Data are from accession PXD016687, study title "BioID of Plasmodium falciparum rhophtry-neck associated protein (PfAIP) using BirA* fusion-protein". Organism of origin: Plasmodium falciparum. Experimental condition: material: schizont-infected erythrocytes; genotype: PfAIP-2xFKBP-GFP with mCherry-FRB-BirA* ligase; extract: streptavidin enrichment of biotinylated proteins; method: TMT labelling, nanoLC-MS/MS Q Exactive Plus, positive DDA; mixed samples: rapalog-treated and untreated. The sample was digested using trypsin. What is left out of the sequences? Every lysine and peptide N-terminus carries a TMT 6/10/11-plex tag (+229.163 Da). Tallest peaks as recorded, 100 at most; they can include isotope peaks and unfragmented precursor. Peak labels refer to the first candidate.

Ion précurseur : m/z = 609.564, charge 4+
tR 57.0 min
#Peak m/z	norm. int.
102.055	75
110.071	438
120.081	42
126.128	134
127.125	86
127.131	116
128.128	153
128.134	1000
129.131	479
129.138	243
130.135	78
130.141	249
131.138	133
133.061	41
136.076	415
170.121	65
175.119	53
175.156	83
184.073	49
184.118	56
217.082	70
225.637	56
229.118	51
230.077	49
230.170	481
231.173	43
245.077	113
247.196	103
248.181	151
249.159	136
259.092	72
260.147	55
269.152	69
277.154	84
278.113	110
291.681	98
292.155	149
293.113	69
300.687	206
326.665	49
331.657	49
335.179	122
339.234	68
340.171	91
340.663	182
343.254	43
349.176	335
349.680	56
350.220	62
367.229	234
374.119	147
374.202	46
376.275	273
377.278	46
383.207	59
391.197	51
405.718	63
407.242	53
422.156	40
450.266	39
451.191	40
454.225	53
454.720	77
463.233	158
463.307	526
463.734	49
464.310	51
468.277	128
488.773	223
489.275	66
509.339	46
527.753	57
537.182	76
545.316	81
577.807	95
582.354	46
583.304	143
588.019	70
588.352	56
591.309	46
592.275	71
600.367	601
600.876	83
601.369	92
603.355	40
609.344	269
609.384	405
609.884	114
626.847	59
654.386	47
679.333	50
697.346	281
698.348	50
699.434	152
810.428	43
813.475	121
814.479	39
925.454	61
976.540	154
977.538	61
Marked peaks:
Imm-E	102.055
Imm-H	110.071
tag reporter	126.128
tag reporter	127.125
tag reporter	127.131
tag reporter	128.128
tag reporter	128.134
tag reporter	129.131
tag reporter	129.138
tag reporter	130.135
tag reporter	130.141
tag reporter	131.138
Imm-Y	136.076
b1^2	184.118
int. TN(deam)	217.082
b2-H2O^2	225.637
int. LD	229.118
int. N(deam)N	230.077
intact tag	230.170
intact tag+i	231.173
int. DE	245.077
int. YI-CO	249.159
int. EE	259.092
int. YI	277.154
int. YN	278.113
y3-H2O^2	291.681
b3^2	292.155
int. EY	293.113
y3^2	300.687
a1	339.234
b4-H2O^2	340.171
b4-NH3^2	340.663
b4^2	349.176
b4^2+i	349.680
y4^2	350.220
b1	367.229
int. DEE	374.119
y1	376.275
y1+i	377.278
int. IYN	391.197
b5^2	405.718
y5^2	407.242
int. EEY	422.156
b2-H2O	450.266
b6-H2O^2	454.225
b6-NH3^2	454.720
b6^2	463.233
y2	463.307
b6^2+i	463.734
y2+i	464.310
b2	468.277
y6^2	488.773
y6^2+i	489.275
b7^2	527.753
int. DEEY	537.182
y7^2	545.316
y3-H2O	582.354
b3	583.304
b8^2	592.275
y3	600.367
y3+i	601.369
y8^2	626.847
b4-H2O	679.333
b4	697.346
b4+i	698.348
y4	699.434
b5	810.428
y5	813.475
y5+i	814.479
b6	925.454
y6	976.540
y6+i	977.538
Interpretation: HTN(deam)NLDEEYIYNVHSK
Est. probability: 80%
Could also be: HTNN(deam)LDEEYIYNVHSK [15%]
Localization is not certain.
Source protein: Uncharacterized protein (PF3D7_1006700, Q8IJX4)
Location: 253-268
Measured neutral mass: 2434.227 Da